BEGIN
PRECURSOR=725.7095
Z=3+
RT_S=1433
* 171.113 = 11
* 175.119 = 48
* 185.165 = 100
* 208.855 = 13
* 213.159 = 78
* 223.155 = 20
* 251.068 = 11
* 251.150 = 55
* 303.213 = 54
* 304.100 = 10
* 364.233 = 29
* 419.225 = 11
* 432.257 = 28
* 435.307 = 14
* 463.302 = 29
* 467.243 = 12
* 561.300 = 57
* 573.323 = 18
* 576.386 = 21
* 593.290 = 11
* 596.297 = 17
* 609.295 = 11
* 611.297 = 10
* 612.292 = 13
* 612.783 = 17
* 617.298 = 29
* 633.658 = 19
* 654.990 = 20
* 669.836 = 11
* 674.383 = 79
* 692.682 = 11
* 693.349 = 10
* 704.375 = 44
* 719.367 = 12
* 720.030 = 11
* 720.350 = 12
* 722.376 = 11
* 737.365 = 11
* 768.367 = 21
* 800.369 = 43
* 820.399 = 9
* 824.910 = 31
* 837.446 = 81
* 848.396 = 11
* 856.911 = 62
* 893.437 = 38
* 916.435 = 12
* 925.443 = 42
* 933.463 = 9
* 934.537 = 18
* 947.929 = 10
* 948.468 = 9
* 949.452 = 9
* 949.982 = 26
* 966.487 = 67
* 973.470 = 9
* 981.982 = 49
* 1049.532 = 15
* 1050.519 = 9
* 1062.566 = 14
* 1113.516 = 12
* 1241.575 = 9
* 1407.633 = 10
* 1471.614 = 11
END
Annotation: 175.119 is y1 +R, 303.213 is y2 +K, 432.257 is y3 +E, 561.300 is y4 +E, 674.383 is y5 +L, 837.446 is y6 +Y, 419.225 is y6(2+), 966.487 is y7 +E, 1113.516 is y8 +M[+15.9949], 1241.575 is y9 +Q, 800.369 is y12(2+) +KDD, 856.911 is y13(2+) +L, 925.443 is y14(2+) +H, 617.298 is y14(3+), 981.982 is y15(2+) +L, 654.990 is y15(3+), 692.682 is y16(3+) +I, 213.159 is b2 +VI, 463.302 is b4 +LH, 576.386 is b5 +L, 934.537 is b8 +KDD, 669.836 is b11(2+) +QM[+15.9949]E, 949.452 is y7-NH3, 1049.532 is y8-CH4SO, 612.292 is y9-H2O(2+), 612.783 is y9-NH3(2+), 1407.633 is y11-CH4SO, 768.367 is y12-CH4SO(2+), 824.910 is y13-CH4SO(2+), 848.396 is y13-NH3(2+), 893.437 is y14-CH4SO(2+), 916.435 is y14-H2O(2+), 949.982 is y15-CH4SO(2+), 973.470 is y15-NH3(2+), 185.165 is a2, 435.307 is a4, 704.375 is parent-CH4SO(3+), 720.030 is parent-NH3(3+), 223.155 is int(LH-CO), 251.150 is int(LH), 364.233 is int(ILH)
Putative IDs:
- VILHLKDDQM[+15.9949]EYLEEKR: high, 99%
Chemical formula: C95H155N25O31S; Mass error: +1.2 ppm; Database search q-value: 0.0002; Order not fixed by the main ion series: K6-D8

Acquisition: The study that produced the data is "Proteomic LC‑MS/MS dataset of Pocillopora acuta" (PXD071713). The sample is from Pocillopora acuta. The sample: material: whole larvae (pool of 10); time: stage 4 settler. Protease used: trypsin. For these measurements the instrument was Q Exactive HF and fragmentation was done by HCD.